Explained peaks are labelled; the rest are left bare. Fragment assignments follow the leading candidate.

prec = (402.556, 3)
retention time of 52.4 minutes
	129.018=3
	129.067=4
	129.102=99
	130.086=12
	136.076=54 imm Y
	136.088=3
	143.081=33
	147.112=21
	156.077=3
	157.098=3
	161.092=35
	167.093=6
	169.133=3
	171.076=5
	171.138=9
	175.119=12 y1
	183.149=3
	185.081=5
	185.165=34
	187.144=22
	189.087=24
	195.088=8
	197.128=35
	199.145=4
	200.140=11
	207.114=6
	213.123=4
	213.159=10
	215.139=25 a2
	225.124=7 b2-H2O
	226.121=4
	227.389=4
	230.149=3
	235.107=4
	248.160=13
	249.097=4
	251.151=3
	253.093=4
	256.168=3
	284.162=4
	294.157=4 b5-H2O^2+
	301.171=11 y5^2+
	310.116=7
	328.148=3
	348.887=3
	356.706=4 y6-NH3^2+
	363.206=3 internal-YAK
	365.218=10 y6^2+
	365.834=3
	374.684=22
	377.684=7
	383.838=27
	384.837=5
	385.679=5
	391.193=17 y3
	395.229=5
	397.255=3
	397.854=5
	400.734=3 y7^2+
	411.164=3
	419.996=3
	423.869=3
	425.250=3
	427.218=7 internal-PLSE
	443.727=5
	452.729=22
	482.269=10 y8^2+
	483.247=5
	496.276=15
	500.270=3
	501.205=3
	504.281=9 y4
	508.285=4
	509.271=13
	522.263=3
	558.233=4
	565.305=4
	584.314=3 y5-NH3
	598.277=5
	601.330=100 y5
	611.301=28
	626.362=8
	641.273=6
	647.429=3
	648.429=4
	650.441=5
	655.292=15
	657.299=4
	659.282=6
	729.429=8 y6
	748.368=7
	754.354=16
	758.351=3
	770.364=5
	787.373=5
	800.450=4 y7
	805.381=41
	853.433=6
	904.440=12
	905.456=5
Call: ELYAKPLSER (firm)
Mods: none
Backbone bonds with an ion: 7 of 9
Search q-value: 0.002
From protein: Pneumococcal histidine triad protein D (phtD, A0A0H2ZP82)
Observed mass: 1204.646 Da
Stretches of unproven order: E1-L2, S8-E9
Probably co-isolated: STLVGHDTFTK, 3+, precursor 402.54. Ions: 147.112 (y1), 189.087 (b2), 248.160 (y2), 395.229 (y3), 496.276 (y4), 611.301 (y5), 748.368 (y6), 805.381 (y7)

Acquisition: The sample was obtained from Streptococcus pneumoniae D39. Digestion of the proteins employed trypsin. Spectra from Orbitrap Exploris 480.